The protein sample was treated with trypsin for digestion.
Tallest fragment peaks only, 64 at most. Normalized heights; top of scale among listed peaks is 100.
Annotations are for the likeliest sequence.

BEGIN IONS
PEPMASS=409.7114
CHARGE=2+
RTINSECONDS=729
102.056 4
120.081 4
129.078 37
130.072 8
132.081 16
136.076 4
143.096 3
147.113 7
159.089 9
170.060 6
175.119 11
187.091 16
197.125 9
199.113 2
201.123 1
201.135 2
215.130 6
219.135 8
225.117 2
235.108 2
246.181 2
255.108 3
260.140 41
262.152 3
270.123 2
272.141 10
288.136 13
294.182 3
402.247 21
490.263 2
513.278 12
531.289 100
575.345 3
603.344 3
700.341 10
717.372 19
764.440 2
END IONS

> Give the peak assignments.
175.119 (y1), 402.247 (y4), 531.289 (y5), 717.372 (y6), 288.136 (b2), 513.278 (y5-H2O), 700.341 (y6-NH3), 270.123 (b2-H2O), 260.140 (a2), 102.056 (immonium E), 159.089 (immonium W)

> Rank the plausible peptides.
{"TWEIGGR": "high"}